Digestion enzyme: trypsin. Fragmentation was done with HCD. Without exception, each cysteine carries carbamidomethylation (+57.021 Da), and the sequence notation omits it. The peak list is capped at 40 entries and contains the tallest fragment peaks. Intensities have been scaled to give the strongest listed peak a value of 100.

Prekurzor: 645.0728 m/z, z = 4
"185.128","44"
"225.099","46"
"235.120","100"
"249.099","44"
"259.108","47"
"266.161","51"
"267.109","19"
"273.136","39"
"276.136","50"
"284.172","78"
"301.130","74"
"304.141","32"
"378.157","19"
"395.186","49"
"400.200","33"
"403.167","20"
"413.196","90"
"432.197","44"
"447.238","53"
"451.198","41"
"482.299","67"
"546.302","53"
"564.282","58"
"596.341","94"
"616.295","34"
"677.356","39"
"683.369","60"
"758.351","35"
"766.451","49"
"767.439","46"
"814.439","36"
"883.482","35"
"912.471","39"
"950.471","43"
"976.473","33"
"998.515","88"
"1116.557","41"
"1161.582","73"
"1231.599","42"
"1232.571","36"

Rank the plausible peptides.
FQHPSHELLKEN[Deamidated]GFTQHVYHK, probability 99%

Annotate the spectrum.
b2-NH3+ (259.11); y2-H2O+ (266.16); b2+ (276.14); y2+ (284.17); b3-H2O+ (395.19); internal HVY (400.20); b3+ (413.20); b7++ (432.20); y3+ (447.24); internal PSHE (451.20); y4+ (546.30); internal PSHEL (564.28); y10++ (616.30); y5+ (683.37); y7+ (912.47); b8+ (976.47); y9+ (1116.56); y10+ (1231.60)

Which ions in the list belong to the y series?
y2, y3, y4, y5, y7, y9 and y10.